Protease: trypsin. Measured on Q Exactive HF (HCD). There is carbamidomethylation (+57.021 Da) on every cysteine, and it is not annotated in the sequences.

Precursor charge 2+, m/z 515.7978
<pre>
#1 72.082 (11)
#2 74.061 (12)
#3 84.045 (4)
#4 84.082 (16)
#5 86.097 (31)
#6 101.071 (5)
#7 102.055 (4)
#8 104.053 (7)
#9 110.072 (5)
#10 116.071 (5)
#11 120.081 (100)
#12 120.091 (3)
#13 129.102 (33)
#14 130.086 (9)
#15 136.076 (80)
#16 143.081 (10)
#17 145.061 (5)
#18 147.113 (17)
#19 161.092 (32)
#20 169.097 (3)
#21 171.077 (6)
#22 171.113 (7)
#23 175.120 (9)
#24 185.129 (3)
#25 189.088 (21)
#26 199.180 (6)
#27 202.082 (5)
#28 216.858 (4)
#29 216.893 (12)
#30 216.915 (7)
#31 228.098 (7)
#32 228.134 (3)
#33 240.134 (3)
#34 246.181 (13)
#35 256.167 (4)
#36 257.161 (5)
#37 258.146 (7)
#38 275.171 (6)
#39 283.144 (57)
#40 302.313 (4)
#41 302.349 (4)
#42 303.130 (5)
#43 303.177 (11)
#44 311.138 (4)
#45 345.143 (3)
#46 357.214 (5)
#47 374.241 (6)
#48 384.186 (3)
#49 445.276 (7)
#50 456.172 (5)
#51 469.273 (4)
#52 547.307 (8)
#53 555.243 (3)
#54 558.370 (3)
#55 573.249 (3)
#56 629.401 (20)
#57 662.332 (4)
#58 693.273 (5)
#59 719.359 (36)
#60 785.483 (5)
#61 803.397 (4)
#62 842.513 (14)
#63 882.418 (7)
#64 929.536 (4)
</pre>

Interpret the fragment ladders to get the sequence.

The precursor sits at m/z 515.7978 with charge 2+, so the neutral mass is 1029.581 Da.

The y-ion series, read from the C-terminus, with a start of 19.018 (water plus a proton):
y1 147.113: +128.095 = K
y2 275.171: +128.058 = Q
y3 374.241: +99.070 = V
y4 445.276: +71.035 = A
y5 558.370: +113.094 = L/I
y6 629.401: +71.031 = A
y ion 785.483: +156.082 = maybe R, or G + V; order not shown
y ion 842.513: +57.030 = G
y ion 929.536: +87.023 = S
Subtracting the last y ion from MH+: 101.05 = T

The b series is read from the N-terminus and starts from a proton (1.007):
b2 189.088: +188.081 = maybe G + M, or S + T; order not shown
b ion 303.130: +114.042 = a mass that would fit N, or G + G

From b 303.130, y 785.483 and the neutral mass: 57.02 = G
From b 303.130, y 629.401 and the neutral mass: 99.06 = V

The matched sequence, TSGGVALAVQK, has a theoretical mass of 1029.582 Da. The ladders do not distinguish L from I.

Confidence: 99%
Ion assignments:
72.08: immonium V
74.06: a1
84.05: immonium Q-NH3
84.08: immonium K-NH3
86.10: immonium L/I
101.07: immonium Q
129.10: y1-H2O
130.09: y1-NH3
147.11: y1
161.09: a2
171.08: b2-H2O
189.09: b2
202.08: int(SGG)
228.10: b3-H2O
228.13: int(GVA)
256.17: int(ALA)
257.16: y2-H2O
258.15: y2-NH3
275.17: y2
303.13: b4
357.21: y3-NH3
374.24: y3
384.19: b5-H2O
445.28: y4
558.37: y5
629.40: y6
785.48: y8
842.51: y9
929.54: y10
Likely also present: FYGDATEVK/2 at m/z 515.25, with y2 246.18, b2 311.14, y5 547.31, y6 662.33, y7 719.36, y8 882.42